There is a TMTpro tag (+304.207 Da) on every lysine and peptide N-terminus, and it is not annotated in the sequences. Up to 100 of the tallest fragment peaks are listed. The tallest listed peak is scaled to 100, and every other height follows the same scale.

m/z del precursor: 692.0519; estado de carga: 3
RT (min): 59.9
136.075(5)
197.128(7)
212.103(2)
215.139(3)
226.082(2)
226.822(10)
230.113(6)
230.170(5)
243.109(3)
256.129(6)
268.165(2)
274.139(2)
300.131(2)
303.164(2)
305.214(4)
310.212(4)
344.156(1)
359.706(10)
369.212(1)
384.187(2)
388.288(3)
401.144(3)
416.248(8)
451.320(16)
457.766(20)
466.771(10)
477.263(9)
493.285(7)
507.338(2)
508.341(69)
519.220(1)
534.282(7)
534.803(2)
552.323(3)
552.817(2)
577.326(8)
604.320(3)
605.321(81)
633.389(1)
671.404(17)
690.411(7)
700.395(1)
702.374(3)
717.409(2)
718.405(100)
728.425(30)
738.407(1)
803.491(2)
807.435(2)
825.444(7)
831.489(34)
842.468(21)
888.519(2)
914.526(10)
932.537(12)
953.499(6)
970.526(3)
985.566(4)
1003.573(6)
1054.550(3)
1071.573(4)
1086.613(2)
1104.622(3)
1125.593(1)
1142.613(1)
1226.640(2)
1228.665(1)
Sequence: GDGAILTATQNGYGK
Match probability: 0.99
Mods: only the fixed ones | Formula: C78[13C]14H150N20[15N]4O29 | Theoretical neutral mass: 2073.1352 Da | Explained intensity: 81% | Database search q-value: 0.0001 | Measured neutral mass: 2073.134 Da | Order not fixed by the main ion series: G1-D2
Identified fragments:
| m/z | ion |
|---|---|
| 136.075 | Y immonium |
| 197.128 | int LT-H2O |
| 212.103 | int TQ-H2O |
| 215.139 | int LT |
| 230.113 | int TQ |
| 243.109 | int QN |
| 256.129 | int TAT-H2O |
| 274.139 | int TAT |
| 300.131 | int QNG |
| 305.214 | whole tag |
| 344.156 | int TQN |
| 451.320 | y(1) |
| 477.263 | b(2) |
| 508.341 | y(2) |
| 534.282 | b(3) |
| 577.326 | a(4) |
| 605.321 | b(4) |
| 671.404 | y(3) |
| 690.411 | a(5) |
| 700.395 | b(5)-H2O |
| 718.405 | b(5) |
| 728.425 | y(4) |
| 803.491 | a(6) |
| 825.444 | y(5)-NH3 |
| 831.489 | b(6) |
| 842.468 | y(5) |
| 914.526 | b(7)-H2O |
| 932.537 | b(7) |
| 953.499 | y(6)-NH3 |
| 970.526 | y(6) |
| 985.566 | b(8)-H2O |
| 1003.573 | b(8) |
| 1054.550 | y(7)-NH3 |
| 1071.573 | y(7) |
| 1086.613 | b(9)-H2O |
| 1104.622 | b(9) |
| 1125.593 | y(8)-NH3 |
| 1142.613 | y(8) |
| 1226.640 | y(9)-NH3 |

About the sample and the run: Digest: trypsin. Note that the instrument was Orbitrap Fusion Lumos.